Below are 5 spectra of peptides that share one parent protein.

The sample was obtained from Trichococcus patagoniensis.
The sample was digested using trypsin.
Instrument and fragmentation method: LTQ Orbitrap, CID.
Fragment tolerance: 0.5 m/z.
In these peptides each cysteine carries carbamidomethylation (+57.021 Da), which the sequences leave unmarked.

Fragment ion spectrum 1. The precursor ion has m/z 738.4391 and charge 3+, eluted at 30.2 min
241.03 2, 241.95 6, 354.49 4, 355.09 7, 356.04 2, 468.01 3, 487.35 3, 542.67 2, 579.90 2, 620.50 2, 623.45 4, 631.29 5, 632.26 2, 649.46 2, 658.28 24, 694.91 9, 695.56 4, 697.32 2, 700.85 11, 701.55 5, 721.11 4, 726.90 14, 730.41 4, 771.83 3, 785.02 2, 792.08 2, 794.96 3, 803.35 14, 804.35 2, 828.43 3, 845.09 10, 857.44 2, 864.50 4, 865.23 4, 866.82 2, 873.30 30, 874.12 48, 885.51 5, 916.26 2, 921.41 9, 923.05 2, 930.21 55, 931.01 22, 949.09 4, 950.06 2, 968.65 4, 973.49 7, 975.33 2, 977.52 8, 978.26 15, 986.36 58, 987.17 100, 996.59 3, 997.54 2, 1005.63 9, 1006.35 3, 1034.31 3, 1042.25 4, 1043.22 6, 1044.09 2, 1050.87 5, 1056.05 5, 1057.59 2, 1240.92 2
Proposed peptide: IQLIGTKLTSGQGIGDKSVIGK
Posterior probability: 0.99
Ions assigned: 241.95 b2, 355.09 b3, 356.04 b3 iso1, 579.90 y12++, 623.45 y13++, 631.29 y6, 632.26 y6 iso1, 658.28 y20+++, 700.85 y21+++, 730.41 y15++, 803.35 y8, 804.35 y8 iso1, 845.09 y17++, 873.30 y18++, 921.41 y19-NH3++ or y19-H2O++, 930.21 y19++, 949.09 b19++, 968.65 b9, 973.49 y10, 978.26 y20-NH3++, 986.36 y20++, 1005.63 b20++

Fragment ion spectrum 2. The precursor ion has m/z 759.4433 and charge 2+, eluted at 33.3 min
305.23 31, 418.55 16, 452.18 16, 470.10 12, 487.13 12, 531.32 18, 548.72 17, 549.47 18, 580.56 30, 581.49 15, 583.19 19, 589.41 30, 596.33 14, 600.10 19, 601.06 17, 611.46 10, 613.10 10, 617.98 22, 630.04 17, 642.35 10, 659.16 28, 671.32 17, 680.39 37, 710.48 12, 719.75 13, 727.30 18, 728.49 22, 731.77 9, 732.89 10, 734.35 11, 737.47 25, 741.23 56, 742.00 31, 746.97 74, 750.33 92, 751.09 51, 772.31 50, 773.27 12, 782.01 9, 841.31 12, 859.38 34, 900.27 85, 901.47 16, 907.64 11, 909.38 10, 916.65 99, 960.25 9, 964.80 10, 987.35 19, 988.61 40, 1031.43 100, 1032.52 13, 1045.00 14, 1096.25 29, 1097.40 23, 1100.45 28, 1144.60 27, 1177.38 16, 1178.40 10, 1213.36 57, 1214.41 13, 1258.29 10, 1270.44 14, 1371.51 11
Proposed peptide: GTTNLMKIQLIGTK
Posterior probability: 0.99
Ions assigned: 305.23 y3, 470.10 b5-NH3, 487.13 b5, 531.32 y5, 600.10 b6-H2O, 617.98 b6, 630.04 y11++, 659.16 y6, 680.39 y12++, 750.33 p-H2O++, 772.31 y7, 773.27 y7 iso1, 841.31 b8-H2O, 859.38 b8, 900.27 y8, 901.47 y8 iso1, 987.35 b9, 1031.43 y9, 1032.52 y9 iso1, 1100.45 b10, 1144.60 y10, 1213.36 b11, 1214.41 b11 iso1, 1270.44 b12, 1371.51 b13

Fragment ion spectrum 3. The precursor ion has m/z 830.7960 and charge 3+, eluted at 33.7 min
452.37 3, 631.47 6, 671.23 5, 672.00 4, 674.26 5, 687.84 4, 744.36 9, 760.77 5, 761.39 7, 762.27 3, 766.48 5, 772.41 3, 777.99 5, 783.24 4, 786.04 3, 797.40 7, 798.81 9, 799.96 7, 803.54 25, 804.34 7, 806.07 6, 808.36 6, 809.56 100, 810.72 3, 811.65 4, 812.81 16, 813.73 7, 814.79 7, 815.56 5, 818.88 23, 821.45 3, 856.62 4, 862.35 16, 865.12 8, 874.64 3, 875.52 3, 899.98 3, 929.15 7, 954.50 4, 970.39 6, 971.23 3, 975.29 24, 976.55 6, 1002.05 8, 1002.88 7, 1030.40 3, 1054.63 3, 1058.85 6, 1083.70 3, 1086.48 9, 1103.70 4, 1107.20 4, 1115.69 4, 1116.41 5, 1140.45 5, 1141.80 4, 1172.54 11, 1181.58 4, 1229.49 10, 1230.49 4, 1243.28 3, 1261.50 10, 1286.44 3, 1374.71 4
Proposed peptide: GTTNLM[Oxidation]KIQLIGTKLTSGQGIGDK
Posterior probability: 0.99
Ions assigned: 674.26 y7, 687.84 y14++, 808.36 y16++, 862.35 y9, 865.12 y17++, 975.29 y10, 1086.48 b21++ or y11-NH3, 1116.41 b10, 1172.54 b23++, 1229.49 b11, 1230.49 b11 iso1, 1261.50 y13, 1286.44 b12, 1374.71 y14

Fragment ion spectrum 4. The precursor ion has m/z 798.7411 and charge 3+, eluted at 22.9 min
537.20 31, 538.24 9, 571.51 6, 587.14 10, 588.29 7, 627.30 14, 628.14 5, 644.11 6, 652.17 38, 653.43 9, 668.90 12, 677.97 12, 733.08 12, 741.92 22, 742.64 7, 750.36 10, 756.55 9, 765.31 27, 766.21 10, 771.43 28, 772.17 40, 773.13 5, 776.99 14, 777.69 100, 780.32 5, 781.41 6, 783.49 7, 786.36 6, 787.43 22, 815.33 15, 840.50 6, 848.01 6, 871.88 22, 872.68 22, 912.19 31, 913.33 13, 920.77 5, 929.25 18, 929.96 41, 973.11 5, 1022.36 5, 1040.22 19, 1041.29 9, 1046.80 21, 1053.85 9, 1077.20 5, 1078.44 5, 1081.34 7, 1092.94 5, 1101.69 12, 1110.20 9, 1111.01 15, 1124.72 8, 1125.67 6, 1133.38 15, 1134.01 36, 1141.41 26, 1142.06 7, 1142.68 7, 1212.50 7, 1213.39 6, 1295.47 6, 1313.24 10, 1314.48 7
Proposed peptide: KCNALGKPVITATQM[Oxidation]LDSM[Oxidation]QR
Posterior probability: 0.99
Ions assigned: 537.20 y4, 538.24 y4 iso1, 587.14 b5, 627.30 b12++ or b6-NH3, 644.11 b6, 652.17 y5, 668.90 b13-H2O++, 677.97 b13++, 741.92 b14++, 765.31 y6, 766.21 y6 iso1, 815.33 b15++, 871.88 b16++, 912.19 y7, 913.33 y7 iso1, 929.96 b17++, 973.11 b18++, 1022.36 y8-H2O, 1040.22 y8, 1041.29 y8 iso1, 1046.80 b19++, 1053.85 y19++, 1101.69 b20-H2O++, 1111.01 b20++, 1134.01 y20++, 1141.41 y9, 1212.50 y10, 1213.39 y10 iso1, 1295.47 y11-H2O

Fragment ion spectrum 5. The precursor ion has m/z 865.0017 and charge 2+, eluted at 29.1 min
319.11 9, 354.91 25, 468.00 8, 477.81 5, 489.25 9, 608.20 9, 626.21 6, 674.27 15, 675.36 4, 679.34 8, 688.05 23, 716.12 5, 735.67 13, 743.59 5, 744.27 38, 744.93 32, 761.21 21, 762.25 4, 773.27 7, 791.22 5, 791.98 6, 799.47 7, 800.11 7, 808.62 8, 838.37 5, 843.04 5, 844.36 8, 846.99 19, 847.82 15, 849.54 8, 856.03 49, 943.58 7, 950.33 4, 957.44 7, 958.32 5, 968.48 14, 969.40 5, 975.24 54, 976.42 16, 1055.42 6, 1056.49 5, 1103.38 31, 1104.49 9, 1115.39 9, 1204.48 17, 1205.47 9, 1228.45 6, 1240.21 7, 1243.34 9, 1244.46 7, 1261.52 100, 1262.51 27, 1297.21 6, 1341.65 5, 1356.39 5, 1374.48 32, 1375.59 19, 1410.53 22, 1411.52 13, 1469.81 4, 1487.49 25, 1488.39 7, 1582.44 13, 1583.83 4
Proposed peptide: IQLIGTKLTSGQGIGDK
Posterior probability: 0.99
Ions assigned: 319.11 y3, 354.91 b3, 468.00 b4, 489.25 y5, 608.20 b6-H2O, 626.21 b6, 674.27 y7, 675.36 y7 iso1, 688.05 y14++, 744.27 y15++, 761.21 y8, 762.25 y8 iso1, 808.62 y16++, 856.03 p-H2O++, 950.33 b9-H2O, 957.44 y10-H2O, 968.48 b9, 969.40 b9 iso1, 975.24 y10, 976.42 y10 iso1, 1055.42 b10, 1056.49 b10 iso1, 1103.38 y11, 1104.49 y11 iso1, 1204.48 y12, 1205.47 y12 iso1, 1243.34 y13-H2O, 1261.52 y13, 1262.51 y13 iso1, 1356.39 y14-H2O, 1374.48 y14, 1375.59 y14 iso1, 1410.53 b14, 1411.52 b14 iso1, 1487.49 y15, 1488.39 y15 iso1, 1582.44 b16

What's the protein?
Pyruvate kinase (C8U37_10753, A0A2T5ILI6).

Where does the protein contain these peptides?
KCNALGKPVITATQMLDSMQR (266-286), GTTNLMKIQLIGTK (462-475), GTTNLMKIQLIGTKLTSGQGIGDK (462-485), IQLIGTKLTSGQGIGDK (469-485), IQLIGTKLTSGQGIGDKSVIGK (469-490).

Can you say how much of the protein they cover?
The sequence coverage is 50 of 585 residues, equal to 9%.